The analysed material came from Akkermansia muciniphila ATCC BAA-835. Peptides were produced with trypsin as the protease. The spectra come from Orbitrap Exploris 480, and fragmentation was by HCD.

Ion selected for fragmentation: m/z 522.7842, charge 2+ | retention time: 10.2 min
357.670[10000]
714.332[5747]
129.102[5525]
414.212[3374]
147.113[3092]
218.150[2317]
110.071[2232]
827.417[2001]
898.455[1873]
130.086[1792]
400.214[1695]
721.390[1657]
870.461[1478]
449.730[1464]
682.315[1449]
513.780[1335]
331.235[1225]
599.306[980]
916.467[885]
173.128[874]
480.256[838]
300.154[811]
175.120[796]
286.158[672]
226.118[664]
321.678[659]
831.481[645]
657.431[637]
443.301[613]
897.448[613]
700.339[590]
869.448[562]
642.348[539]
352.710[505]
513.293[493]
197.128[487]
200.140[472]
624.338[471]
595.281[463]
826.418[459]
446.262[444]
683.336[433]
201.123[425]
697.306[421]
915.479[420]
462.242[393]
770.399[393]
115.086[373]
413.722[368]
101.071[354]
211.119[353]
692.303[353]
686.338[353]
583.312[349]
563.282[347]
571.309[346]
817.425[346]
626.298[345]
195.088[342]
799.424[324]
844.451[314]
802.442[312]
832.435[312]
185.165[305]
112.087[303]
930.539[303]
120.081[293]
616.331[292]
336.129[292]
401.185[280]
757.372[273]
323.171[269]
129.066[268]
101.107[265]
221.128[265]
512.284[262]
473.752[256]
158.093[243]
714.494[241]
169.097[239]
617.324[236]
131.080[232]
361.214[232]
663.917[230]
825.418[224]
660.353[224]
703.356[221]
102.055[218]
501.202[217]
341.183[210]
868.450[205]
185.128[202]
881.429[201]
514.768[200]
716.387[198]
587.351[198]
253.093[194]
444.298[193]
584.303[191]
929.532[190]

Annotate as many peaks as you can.
147.113 y1 +K, 218.150 y2 +A, 331.235 y3 +L, 446.262 y4 +D, 817.425 y7 +SFH, 462.242 b4, 599.306 b5 +H, 300.154 b5++, 714.332 b6 +D, 357.670 b6++, 827.417 b7 +L, 414.212 b7++, 898.455 b8 +A, 449.730 b8++, 129.102 y1-H2O, 130.086 y1-NH3, 200.140 y2-H2O, 201.123 y2-NH3, 211.119 b2-NH3, 697.306 b6-NH3, 881.429 b8-NH3, 571.309 a5, 686.338 a6, 799.424 a7, 870.461 a8, 513.780 p-H2O++, 185.128 LA internal, 253.093 HD internal, 101.107 immonium K, 110.071 immonium H, 112.087 immonium R-NH3, 120.081 immonium F

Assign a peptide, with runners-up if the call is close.
ARSFHDLAK
Probability: 0.99

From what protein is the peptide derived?
ADP-L-glycero-D-manno-heptose-6-epimerase (hldD, B2UQ57), residues 253 to 261.